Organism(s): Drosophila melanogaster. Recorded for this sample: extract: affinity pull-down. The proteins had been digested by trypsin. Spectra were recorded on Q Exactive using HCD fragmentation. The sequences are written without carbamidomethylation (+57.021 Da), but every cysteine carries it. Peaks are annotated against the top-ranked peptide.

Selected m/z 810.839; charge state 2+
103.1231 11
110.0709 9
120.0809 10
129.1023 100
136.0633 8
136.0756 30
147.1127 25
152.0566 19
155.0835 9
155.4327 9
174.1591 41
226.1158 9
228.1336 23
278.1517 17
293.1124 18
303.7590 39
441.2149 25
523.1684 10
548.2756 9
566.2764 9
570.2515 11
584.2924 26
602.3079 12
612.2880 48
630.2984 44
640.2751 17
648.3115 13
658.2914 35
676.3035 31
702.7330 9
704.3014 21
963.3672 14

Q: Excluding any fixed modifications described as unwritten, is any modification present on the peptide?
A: No modification to report.

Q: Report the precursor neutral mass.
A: In daltons, 1619.663, from (m/z − 1.00728) × 2.

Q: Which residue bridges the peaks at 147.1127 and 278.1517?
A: They sit 131.0390 apart, and that matches methionine (M) (residue mass 131.0405).

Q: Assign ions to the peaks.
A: 147.1127 = y1, 278.1517 = y2, 441.2149 = y3, 570.2515 = y4, 963.3672 = y7, 228.1336 = b2, 658.2914 = b6, 129.1023 = y1-H2O, 136.0756 = immonium Y

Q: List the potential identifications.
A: INTDDVDDYEYMK
Conf.: 99%

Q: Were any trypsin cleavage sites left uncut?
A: No missed sites.